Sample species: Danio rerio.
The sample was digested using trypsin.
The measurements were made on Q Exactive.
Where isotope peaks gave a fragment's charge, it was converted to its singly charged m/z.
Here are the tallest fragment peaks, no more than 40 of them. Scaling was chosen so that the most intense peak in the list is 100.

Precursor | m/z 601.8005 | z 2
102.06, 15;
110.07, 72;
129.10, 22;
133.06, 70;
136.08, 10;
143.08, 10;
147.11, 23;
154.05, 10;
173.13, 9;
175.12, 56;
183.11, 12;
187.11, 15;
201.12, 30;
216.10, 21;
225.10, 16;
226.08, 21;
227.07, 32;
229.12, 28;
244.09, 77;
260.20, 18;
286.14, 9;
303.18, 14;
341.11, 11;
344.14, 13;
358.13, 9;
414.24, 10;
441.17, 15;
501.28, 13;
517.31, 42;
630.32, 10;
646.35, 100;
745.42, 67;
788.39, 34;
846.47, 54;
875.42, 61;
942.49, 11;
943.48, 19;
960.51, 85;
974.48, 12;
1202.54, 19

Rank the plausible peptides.
LDVSGTESPAAR (90%)

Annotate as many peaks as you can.
102.06 imm E; 175.12 y1; 201.12 a2; 229.12 b2; 414.24 y4; 501.28 y5; 630.32 y6; 788.39 y8; 875.42 y9; 974.48 y10

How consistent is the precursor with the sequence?
The deviation from the calculated m/z of 601.8042 is -6.2 ppm.

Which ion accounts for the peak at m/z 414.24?
Assignment for m/z 414.24: y4, i.e. the last 4 residues (PAAR), charge 1+.